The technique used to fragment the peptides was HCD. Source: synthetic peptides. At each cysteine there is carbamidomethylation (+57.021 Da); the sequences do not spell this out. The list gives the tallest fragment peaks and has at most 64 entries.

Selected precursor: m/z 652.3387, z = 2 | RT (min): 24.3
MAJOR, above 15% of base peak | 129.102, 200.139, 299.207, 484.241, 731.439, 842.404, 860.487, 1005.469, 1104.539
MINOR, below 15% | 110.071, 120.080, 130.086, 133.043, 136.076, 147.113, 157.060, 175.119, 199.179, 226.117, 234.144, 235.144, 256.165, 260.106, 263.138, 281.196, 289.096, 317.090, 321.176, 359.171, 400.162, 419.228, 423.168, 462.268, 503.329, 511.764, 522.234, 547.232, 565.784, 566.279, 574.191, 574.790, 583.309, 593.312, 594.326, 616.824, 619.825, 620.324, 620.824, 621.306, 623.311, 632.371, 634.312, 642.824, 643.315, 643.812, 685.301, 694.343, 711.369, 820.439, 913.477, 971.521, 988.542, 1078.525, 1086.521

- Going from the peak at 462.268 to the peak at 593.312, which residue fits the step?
  Delta = 131.044; match: methionine (M) (residue mass 131.040).

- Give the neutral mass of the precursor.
  From (m/z − 1.00728) × 2 we get 1302.663 Da.

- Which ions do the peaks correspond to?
    129.102 y1-H2O
  130.086 y1-NH3
  136.076 imm. Y
  147.113 y1
  200.139 b2
  234.144 y2
  235.144 internal VY-CO
  260.106 internal MQ
  263.138 internal VY
  281.196 b3-H2O
  299.207 b3
  321.176 y3
  423.168 internal YMQ
  462.268 b4
  484.241 y4
  522.234 internal VYMQ
  566.279 y5-NH3
  583.309 y5
  593.312 b5
  616.824 y10 2+
  694.343 y6-NH3
  711.369 y6
  820.439 b7
  842.404 y7
  1005.469 y8
  1086.521 y9-H2O
  1104.539 y9

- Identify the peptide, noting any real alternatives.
  AKVYMQVYSSK, probability 0.99